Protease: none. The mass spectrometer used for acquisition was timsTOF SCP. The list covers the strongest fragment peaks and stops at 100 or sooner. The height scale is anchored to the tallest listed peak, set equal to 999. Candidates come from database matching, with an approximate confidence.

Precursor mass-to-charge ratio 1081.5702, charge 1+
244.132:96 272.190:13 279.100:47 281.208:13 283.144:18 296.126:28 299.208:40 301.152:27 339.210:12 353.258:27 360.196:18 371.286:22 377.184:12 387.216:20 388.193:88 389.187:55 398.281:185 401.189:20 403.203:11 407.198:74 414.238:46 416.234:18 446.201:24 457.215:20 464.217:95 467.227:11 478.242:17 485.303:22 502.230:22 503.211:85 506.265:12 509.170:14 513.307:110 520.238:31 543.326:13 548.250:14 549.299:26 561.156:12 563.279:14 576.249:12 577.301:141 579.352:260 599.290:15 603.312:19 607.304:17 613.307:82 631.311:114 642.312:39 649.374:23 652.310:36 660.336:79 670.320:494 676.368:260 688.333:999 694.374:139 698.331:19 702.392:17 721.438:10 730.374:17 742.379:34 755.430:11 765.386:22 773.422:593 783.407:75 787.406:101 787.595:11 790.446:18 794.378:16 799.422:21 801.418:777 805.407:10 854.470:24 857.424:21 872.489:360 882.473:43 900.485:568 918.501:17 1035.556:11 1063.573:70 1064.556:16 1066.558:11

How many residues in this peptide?
It has 9 residues.

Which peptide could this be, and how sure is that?
[Gln->pyro-Glu]-QLYDKGLVY
Conf.: 99%

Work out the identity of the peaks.
- b6, 688.333
- b7, 801.418
- a7, 773.422
- b8, 900.485
- b6-H2O, 670.320
- a8, 872.489
- y5, 579.352
- y6-H2O, 676.368
- int KGLV, 398.281
- y6, 694.374
- b5, 631.311
- int DK, 244.132
- int YDKG, 464.217
- b3, 388.193
- b4, 503.211
- b5-H2O, 613.307
- a6, 660.336
- b7-H2O, 783.407
- int YDK, 407.198
- int YD, 279.100
- int DKGL, 414.238
- b8-H2O, 882.473
- int KGL, 299.208
- int DKG, 301.152
- a5, 603.312
- a3, 360.196

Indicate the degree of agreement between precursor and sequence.
The mass error is +12.7 ppm, as the calculated m/z is 1081.5564.

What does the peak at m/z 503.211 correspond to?
The peak at m/z 503.211 is the ion b4, which here means the first 4 residues (QLYD), charge 1+.

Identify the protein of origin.
Isoleucine--tRNA ligase, cytoplasmic (IARS1, P41252), residues 165 to 173.